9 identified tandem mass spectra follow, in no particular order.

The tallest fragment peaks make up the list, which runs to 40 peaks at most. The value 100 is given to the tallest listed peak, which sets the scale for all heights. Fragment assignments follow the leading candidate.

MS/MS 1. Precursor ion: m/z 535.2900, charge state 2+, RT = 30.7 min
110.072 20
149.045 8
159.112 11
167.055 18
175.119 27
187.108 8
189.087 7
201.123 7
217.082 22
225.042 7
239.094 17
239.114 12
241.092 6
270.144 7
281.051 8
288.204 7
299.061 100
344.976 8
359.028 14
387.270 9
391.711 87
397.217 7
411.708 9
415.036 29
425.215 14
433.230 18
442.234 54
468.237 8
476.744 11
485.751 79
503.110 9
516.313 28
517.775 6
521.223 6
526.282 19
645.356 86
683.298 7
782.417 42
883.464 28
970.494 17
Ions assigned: 110.072 [imm(H)], 159.112 [a2], 175.119 [y1], 187.108 [b2], 189.087 [int ST], 239.114 [int TH], 270.144 [b3-18], 288.204 [y2], 387.270 [y3], 391.711 [y6(2+)], 397.217 [a4], 425.215 [b4], 433.230 [y7-18(2+)], 442.234 [y7(2+)], 476.744 [y8-18(2+)], 485.751 [y8(2+)], 516.313 [y4], 526.282 [precursor-18(2+)], 645.356 [y5], 683.298 [b6], 782.417 [y6], 883.464 [y7], 970.494 [y8]
Potential peptides:
1) VSTHEQ(+0.98)VLR: fairly high
Formula: C45H76N14O16

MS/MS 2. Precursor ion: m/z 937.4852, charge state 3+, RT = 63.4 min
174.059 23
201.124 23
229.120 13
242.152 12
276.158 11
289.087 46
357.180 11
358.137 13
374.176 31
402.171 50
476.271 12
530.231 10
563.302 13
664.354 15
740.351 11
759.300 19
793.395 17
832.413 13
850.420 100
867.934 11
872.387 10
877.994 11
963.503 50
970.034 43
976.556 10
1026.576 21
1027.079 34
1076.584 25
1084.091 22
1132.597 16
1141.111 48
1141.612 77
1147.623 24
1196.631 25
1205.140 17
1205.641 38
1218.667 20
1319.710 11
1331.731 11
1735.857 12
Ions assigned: 174.059 [b1], 201.124 [int TV], 229.120 [int DL], 242.152 [int LQ], 276.158 [y2], 289.087 [b2], 357.180 [int DLQ], 358.137 [int QND], 374.176 [a3], 402.171 [b3], 476.271 [y4], 530.231 [b4], 563.302 [y5], 664.354 [y6], 740.351 [b13(2+)], 759.300 [b6], 793.395 [y7], 832.413 [b15(2+)], 850.420 [y8], 867.934 [b16(2+)], 872.387 [b7], 963.503 [y9], 970.034 [y19(2+)], 1026.576 [y20(2+)], 1027.079 [y20(2+) M+1], 1076.584 [y10], 1084.091 [y21(2+)], 1132.597 [y22-17(2+)], 1141.111 [y22(2+)], 1141.612 [y22(2+) M+1], 1147.623 [y11], 1196.631 [y23-17(2+)], 1205.140 [y23(2+)], 1205.641 [y23(2+) M+1], 1218.667 [y12]
Potential peptides:
1) (+42.01)-MDLQNDLGQTALHLAAILGETSTVEK: high
Formula: C120H200N32O43S

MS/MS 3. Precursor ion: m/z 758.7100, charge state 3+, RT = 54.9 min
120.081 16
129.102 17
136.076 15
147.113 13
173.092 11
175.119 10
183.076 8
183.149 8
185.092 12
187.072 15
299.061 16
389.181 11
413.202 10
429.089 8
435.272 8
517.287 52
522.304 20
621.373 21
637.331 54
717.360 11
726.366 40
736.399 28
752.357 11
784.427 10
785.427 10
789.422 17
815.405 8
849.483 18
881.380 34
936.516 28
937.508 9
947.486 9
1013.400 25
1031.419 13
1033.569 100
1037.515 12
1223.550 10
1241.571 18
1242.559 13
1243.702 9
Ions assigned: 120.081 [imm(F)], 173.092 [a2], 175.119 [y1], 183.076 [b2-18], 185.092 [int PS], 187.072 [int GE], 413.202 [int PSLD], 517.287 [y9(2+)], 522.304 [y4], 621.373 [y5], 736.399 [y6], 849.483 [y7], 936.516 [y8], 1013.400 [b9-18], 1031.419 [b9], 1033.569 [y9], 1037.515 [y18(2+)], 1223.550 [b11-18], 1243.702 [y11]
Potential peptides:
1) EAGEEEEKEPLPSLDVFLSR: fairly high
Formula: C99H156N24O37

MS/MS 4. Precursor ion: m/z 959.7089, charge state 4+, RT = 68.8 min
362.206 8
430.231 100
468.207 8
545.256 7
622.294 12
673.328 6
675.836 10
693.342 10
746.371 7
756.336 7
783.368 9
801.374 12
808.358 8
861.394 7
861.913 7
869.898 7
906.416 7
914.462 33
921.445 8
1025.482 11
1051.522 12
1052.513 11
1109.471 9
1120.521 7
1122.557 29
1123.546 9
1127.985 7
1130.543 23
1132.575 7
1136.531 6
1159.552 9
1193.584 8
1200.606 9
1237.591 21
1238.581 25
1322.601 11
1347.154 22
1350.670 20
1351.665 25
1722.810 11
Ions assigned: 362.206 [b3], 430.231 [y4], 545.256 [y5], 673.328 [y6], 675.836 [y12(2+)], 746.371 [b7-18], 783.368 [y7-18], 801.374 [y7], 861.913 [y16(2+)], 914.462 [y8], 1051.522 [y9], 1122.557 [y10], 1237.591 [y11], 1350.670 [y12], 1351.665 [y12 M+1], 1722.810 [y16]
Potential peptides:
1) LFTSESVGEGHPDKIC(+57.02)DQISDAVLDAHLQQDPDAK: fairly high
Formula: C163H255N45O60S

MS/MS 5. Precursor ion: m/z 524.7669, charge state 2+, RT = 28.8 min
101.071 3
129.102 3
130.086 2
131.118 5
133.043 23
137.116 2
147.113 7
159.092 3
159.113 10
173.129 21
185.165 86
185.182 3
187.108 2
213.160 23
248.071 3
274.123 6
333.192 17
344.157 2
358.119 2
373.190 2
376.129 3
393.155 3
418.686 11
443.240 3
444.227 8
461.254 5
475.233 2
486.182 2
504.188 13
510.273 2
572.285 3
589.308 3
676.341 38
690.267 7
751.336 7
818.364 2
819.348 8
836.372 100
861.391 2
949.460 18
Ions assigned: 101.071 [imm(Q)], 129.102 [y1-18], 130.086 [y1-17], 133.043 [imm(C(cam))], 147.113 [y1], 159.092 [imm(W)], 185.165 [a2], 213.160 [b2], 248.071 [int C(+57.02)S], 274.123 [int LC(+57.02)], 333.192 [y2], 344.157 [int SQQ], 358.119 [int C(+57.02)SQ-18], 373.190 [b3], 376.129 [int C(+57.02)SQ], 418.686 [y6(2+)], 443.240 [y3-18], 444.227 [y3-17], 461.254 [y3], 475.233 [y7(2+)], 504.188 [int C(+57.02)SQQ], 572.285 [y4-17], 589.308 [y4], 676.341 [y5], 818.364 [y6-18], 819.348 [y6-17], 836.372 [y6], 949.460 [y7]
Potential peptides:
1) VLC(+57.02)SQQWK: high
Formula: C46H73N13O13S

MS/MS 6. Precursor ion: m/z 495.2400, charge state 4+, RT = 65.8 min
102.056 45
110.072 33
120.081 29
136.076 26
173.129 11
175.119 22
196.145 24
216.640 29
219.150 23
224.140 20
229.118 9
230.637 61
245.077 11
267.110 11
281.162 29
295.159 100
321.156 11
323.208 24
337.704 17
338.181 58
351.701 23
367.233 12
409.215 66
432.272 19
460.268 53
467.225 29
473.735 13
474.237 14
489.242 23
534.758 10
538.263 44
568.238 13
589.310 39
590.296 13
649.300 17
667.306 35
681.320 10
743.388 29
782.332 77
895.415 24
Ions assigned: 102.056 [imm(E)], 110.072 [imm(H)], 136.076 [imm(Y)], 175.119 [y1], 321.156 [y2-17], 338.181 [y2], 409.215 [b6(2+)], 467.225 [y3], 538.263 [y4], 590.296 [b9-17(2+)], 649.300 [y5-18], 667.306 [y5], 782.332 [y6], 895.415 [y7]
Potential peptides:
1) (+42.01)-DYRQLVHELDEAEYR: high
Formula: C86H128N24O30

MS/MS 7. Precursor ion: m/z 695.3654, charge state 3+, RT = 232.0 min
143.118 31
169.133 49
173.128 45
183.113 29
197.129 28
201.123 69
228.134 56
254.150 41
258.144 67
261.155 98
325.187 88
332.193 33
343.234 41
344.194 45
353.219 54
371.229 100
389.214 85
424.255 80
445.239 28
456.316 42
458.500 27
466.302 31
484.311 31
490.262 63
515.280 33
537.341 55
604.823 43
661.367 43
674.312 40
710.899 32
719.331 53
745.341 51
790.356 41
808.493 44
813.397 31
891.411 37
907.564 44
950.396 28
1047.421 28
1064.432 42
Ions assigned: 169.133 [int PV-28], 173.128 [a2], 183.113 [b2-18], 197.129 [int PV], 201.123 [b2], 228.134 [int IN], 254.150 [int PVG], 258.144 [int SLG], 261.155 [y2], 325.187 [int PVGA], 332.193 [y3], 343.234 [a4], 353.219 [b4-18], 371.229 [b4], 389.214 [y4], 424.255 [int PVGAV], 456.316 [a5], 466.302 [b5-18], 484.311 [b5], 490.262 [y5], 537.341 [int PVGAVI], 674.312 [y13(2+)], 719.331 [y7], 808.493 [b9], 907.564 [b10], 950.396 [y9], 1047.421 [y10-17], 1064.432 [y10]
Potential peptides:
1) ISLGLPVGAVINC(+57.02)ADNTGAKN: high
Formula: C88H150N26O30S

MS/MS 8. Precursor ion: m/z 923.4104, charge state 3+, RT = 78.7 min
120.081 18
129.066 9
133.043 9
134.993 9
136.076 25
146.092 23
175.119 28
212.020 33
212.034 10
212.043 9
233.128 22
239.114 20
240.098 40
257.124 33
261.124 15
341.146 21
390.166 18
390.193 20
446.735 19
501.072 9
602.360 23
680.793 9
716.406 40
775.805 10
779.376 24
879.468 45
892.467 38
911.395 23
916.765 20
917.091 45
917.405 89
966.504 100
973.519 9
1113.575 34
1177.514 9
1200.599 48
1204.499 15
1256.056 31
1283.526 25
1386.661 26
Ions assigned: 120.081 [imm(F)], 133.043 [imm(C(cam))], 136.076 [imm(Y)], 175.119 [y1], 233.128 [int PY-28], 261.124 [int PY], 390.166 [int PYE], 602.360 [y5], 716.406 [y6], 775.805 [b13-18(2+)], 879.468 [y7], 917.405 [precursor-18(3+)], 966.504 [y8], 1113.575 [y9], 1200.599 [y10], 1386.661 [y12]
Potential peptides:
1) TGEKPYEC(+57.02)KEC(+57.02)GESFSYNSNLIR: fairly high
Formula: C117H178N32O42S2

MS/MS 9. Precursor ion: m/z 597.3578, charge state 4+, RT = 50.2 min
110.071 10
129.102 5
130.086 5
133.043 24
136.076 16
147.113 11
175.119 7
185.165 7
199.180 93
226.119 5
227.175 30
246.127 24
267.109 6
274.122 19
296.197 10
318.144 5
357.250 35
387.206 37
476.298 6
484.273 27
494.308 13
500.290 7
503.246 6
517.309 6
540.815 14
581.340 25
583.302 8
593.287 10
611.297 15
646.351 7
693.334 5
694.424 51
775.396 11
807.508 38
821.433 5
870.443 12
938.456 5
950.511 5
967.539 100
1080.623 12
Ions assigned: 110.071 [imm(H)], 129.102 [y1-18], 130.086 [y1-17], 133.043 [imm(C(cam))], 147.113 [y1], 199.180 [int IL-28], 227.175 [int IL], 246.127 [int IC(+57.02)-28], 274.122 [int IC(+57.02)], 357.250 [y3], 387.206 [int IC(+57.02)I], 476.298 [y4-18], 484.273 [y8(2+)], 494.308 [y4], 500.290 [int IC(+57.02)IL], 517.309 [b9-18(2+)], 540.815 [y9(2+)], 581.340 [y5], 694.424 [y6], 807.508 [y7], 950.511 [y8-17], 967.539 [y8], 1080.623 [y9]
Potential peptides:
1) (+42.01)-RVEKVGQVIRVIC(+57.02)ILSHPIK: fairly high
Formula: C107H188N32O27S

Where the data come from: The specimen is from Homo sapiens. Fragmentation mode: HCD.